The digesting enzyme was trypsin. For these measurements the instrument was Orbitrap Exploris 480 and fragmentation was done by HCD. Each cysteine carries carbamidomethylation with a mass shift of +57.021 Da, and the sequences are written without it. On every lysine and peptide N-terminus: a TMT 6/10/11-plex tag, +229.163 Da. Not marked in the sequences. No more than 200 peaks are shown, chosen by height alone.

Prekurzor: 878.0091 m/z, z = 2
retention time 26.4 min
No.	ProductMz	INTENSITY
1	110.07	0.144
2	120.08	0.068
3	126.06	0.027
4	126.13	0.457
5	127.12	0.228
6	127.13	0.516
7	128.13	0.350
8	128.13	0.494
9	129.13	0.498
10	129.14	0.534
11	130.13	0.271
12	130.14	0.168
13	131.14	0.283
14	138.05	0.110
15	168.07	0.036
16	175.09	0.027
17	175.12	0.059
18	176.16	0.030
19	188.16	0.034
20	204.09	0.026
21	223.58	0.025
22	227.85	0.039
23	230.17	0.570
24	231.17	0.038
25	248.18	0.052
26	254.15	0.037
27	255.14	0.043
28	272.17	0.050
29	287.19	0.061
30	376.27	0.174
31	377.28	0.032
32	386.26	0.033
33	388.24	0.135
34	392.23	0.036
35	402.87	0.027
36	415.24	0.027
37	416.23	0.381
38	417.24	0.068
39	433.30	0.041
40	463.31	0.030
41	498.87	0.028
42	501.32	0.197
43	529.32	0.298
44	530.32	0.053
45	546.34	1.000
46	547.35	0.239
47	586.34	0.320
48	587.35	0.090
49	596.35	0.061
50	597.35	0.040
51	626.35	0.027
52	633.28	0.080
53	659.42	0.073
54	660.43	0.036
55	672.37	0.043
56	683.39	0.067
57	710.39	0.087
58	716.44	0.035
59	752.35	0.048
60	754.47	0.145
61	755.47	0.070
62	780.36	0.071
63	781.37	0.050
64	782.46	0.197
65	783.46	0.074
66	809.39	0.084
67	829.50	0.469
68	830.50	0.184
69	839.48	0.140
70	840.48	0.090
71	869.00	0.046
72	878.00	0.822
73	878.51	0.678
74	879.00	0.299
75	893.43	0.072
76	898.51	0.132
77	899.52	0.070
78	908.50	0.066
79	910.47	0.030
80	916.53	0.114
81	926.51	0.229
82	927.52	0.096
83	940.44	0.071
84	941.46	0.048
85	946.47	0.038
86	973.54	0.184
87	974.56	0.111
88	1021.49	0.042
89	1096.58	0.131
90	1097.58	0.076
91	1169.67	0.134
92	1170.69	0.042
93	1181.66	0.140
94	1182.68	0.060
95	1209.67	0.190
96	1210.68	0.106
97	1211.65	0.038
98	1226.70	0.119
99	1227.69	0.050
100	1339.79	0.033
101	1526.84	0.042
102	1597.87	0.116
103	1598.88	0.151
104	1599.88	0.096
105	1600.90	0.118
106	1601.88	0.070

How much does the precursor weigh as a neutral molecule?
Computed: 1754.004 Da. Method: (m/z − 1.00728) × 2.

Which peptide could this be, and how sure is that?
GELGPVGSP(ox)GLP(ox)GK
Confidence: 0.90

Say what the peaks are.
tag reporter 126.13
tag reporter 127.12
tag reporter 127.13
tag reporter 128.13
tag reporter 128.13
tag reporter 129.13
tag reporter 129.14
tag reporter 130.13
tag reporter 130.14
tag reporter 131.14
tag ion 230.17
tag ion iso1 231.17
internal GPV 254.15
b1 287.19
y1 376.27
y1 iso1 377.28
a2 388.24
b2 416.23
b2 iso1 417.24
y2 433.30
a3 501.32
b3 529.32
b3 iso1 530.32
y3 546.34
y3 iso1 547.35
b4 586.34
b4 iso1 587.35
y4 659.42
y4 iso1 660.43
b5 683.39
y5 716.44
b6 782.46
b6 iso1 783.46
y6 829.50
y6 iso1 830.50
b7 839.48
b7 iso1 840.48
precursor-H2O^2+ 869.00
precursor^2+ 878.00
precursor^2+ iso1 878.51
precursor^2+ iso2 879.00
y7-H2O 898.51
y7-H2O iso1 899.52
b8-H2O 908.50
y7 916.53
b8 926.51
b8 iso1 927.52
y8 973.54
b10 1096.58
b10 iso1 1097.58
y10 1169.67
a11 1181.66
b11 1209.67
b11 iso1 1210.68
y11 1226.70
y12 1339.79

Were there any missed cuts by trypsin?
Missed sites: 0.

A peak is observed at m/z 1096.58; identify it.
You are looking at b10 at m/z 1096.58, which corresponds to the first 10 residues (GELGPVGSPG), charge 1+.